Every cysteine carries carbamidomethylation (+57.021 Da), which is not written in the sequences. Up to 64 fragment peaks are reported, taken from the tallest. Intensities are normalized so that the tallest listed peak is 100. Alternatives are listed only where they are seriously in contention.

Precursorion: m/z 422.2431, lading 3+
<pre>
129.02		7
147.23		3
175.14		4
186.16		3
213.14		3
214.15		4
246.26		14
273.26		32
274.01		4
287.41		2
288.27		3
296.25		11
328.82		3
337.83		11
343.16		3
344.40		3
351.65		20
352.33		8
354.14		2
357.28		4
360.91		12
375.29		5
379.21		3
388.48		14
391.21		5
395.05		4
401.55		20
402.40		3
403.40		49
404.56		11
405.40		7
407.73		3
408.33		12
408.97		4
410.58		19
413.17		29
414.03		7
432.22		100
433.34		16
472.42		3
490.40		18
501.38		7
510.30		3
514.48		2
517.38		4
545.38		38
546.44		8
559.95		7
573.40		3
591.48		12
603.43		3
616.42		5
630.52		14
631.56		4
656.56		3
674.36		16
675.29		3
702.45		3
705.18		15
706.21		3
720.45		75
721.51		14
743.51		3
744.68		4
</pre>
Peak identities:
ion	m/z
y1 +K	147.23
y2 +V	246.26
y3 +E	375.29
y4 +G	432.22
y5 +L	545.38
y5++	273.26
y6 +E	674.36
y6++	337.83
y7++ +T	388.48
b3 +KYV	391.21
b4 +V	490.40
b5 +T	591.48
b5++	296.25
b6 +E	720.45
b6++	360.91
b9++ +LGE	510.30
y3-H2O	357.28
b5-H2O	573.40
b6-H2O	702.45
b7-H2O++	408.33
y4 isotope	433.34
y5 isotope	546.44
y6 isotope	675.29
b6 isotope	721.51
Suggested sequence: KYVVTELGEVK
Confidence: 99%
Modifications: none | Intensity explained: 59% | Bond coverage: 8 of 10 | Observed mass: 1263.707 Da

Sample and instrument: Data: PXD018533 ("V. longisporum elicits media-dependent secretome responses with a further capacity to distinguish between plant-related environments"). Sample: Verticillium longisporum. The sample: strain: Vl43; material: culture supernatant (exoproteome); medium: simulated xylem medium; time: 4 days in test medium after 4 days pre-culture. Proteolysis was carried out with trypsin. Tandem mass spectra were obtained on LTQ Orbitrap Velos by means of CID fragmentation. Low-resolution MS/MS; allow 0.5 m/z on fragment masses.